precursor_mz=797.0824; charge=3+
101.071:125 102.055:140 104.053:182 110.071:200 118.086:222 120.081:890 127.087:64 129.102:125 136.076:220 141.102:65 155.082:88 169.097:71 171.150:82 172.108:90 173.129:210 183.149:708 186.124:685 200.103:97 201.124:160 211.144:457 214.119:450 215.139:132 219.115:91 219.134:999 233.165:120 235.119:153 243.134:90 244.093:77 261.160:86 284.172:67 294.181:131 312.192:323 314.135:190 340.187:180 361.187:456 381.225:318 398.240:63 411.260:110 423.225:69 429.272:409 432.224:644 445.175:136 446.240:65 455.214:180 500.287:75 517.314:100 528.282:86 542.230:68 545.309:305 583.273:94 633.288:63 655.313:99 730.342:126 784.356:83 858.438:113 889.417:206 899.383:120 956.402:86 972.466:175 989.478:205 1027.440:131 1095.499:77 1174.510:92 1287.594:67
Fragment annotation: 118.086 = y1 | 219.134 = y2 | 429.272 = y4 | 214.119 = b2 | 361.187 = b3 | 432.224 = b4 | 545.309 = b5 | 858.438 = b8 | 989.478 = b9 | 201.124 = y2-H2O | 411.260 = y4-H2O | 528.282 = b5-NH3 | 186.124 = a2 | 517.314 = a5 | 183.149 = LP-CO internal | 211.144 = LP internal | 215.139 = IT internal | 219.115 = FA internal | 233.165 = FI-CO internal | 243.134 = IE internal | 244.093 = DGA internal | 261.160 = FI internal | 294.181 = LPT-H2O internal | 312.192 = LPT internal | 314.135 = PTD internal | 340.187 = PIE internal | 445.175 = PTDM internal | 455.214 = PIED internal | 542.230 = PTDMP internal | 583.273 = PIEDGA internal | 655.313 = PTDMPI internal | 102.055 = immonium E | 104.053 = immonium M | 120.081 = immonium F
ID: NVFALPTDMPIEDGAFIEPITV
Chance of being right: 90%
PTMs: none; Theoretical neutral mass: 2388.1923 Da; Precursor mass error: +13.8 ppm; Share of listed intensity explained: 73%; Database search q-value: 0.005; Specificity: one end was not made by the enzyme; Residues the ladder does not order: N1-V2, P6-D8, P10-E18, P19-I20

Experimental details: Cleavage enzyme: trypsin. The fragmentation method was HCD.